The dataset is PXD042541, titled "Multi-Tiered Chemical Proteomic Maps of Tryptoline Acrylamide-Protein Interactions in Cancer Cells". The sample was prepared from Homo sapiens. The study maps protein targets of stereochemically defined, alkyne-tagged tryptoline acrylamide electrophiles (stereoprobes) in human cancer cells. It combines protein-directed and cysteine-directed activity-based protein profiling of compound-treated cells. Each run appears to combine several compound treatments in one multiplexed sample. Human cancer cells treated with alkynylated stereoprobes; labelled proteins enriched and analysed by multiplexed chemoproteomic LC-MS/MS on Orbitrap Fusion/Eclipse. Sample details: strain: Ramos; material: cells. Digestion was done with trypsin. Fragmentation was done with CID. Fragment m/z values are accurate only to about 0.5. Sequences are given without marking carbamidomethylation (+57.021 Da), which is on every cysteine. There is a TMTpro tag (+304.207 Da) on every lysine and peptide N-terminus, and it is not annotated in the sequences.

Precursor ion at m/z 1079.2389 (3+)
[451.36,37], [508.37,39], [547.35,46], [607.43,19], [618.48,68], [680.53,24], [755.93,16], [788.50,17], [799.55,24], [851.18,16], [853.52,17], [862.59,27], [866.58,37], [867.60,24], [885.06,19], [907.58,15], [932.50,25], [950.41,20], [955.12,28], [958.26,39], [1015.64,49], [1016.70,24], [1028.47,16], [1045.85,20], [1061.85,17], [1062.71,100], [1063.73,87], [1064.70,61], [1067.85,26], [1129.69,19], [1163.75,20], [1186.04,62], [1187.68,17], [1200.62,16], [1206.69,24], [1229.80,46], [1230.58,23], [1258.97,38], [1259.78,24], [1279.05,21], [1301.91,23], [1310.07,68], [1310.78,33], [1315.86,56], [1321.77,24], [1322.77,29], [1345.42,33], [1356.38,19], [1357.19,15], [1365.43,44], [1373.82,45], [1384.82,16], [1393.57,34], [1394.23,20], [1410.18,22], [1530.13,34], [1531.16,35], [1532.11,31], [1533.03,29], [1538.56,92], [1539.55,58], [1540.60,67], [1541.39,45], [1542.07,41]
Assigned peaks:
451.36 y1
680.53 y3
866.58 y4
1062.71 y6
851.18 y12++
907.58 y13++
958.26 y14++
1015.64 y15++
1187.68 y18++
1310.07 y20++
1345.42 y21++
1410.18 y22++
547.35 b2
618.48 b3
862.59 b5
1206.69 b8
1321.77 b9
853.52 b13++
1186.04 b19++
1279.05 b20++
1393.57 b22++
867.60 y4 isotope
Best candidate: LEAPFTQDDTLGLEN(+0.98)SHPVWTQK
Confidence: 70%
Other possibilities: none of these (30%)